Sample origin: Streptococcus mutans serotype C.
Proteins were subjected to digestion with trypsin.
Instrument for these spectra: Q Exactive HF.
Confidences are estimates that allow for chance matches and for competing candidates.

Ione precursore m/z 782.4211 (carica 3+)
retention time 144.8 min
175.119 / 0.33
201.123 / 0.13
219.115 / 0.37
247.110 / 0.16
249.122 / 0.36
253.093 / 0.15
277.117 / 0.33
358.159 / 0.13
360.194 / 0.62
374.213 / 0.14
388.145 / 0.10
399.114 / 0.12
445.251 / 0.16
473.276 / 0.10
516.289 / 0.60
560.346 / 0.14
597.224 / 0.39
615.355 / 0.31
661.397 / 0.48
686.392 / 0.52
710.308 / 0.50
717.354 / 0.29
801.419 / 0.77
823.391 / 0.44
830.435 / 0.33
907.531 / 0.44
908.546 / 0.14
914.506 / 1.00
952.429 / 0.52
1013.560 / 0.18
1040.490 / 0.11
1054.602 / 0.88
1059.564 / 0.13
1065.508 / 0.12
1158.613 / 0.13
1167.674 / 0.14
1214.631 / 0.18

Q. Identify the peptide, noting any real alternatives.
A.
1) M[+15.9949]VIIEDLISTGGSVLDAVAAAQR (high, 99%)

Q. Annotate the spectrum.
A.
| m/z | ion |
|---|---|
| 175.119 | y1 |
| 201.123 | int(IS) |
| 219.115 | a2 |
| 247.110 | b2 |
| 358.159 | int(IED) |
| 360.194 | b3 |
| 374.213 | y3 |
| 445.251 | y4 |
| 473.276 | b4 |
| 516.289 | y5 |
| 615.355 | y6 |
| 686.392 | y7 |
| 717.354 | b6 |
| 801.419 | y8 |
| 830.435 | b7 |
| 914.506 | y9 |
| 1013.560 | y10 |
| 1214.631 | y13 |
Likely interfering peptide: DHNTELLELFEAEDGDMIFFVTGSLKR (4+, m/z 782.38): b2 253.093, y5 560.346, b5 597.224, y6 661.397, b6 710.308, b7 823.391, y8 907.531, b8 952.429, y9 1054.602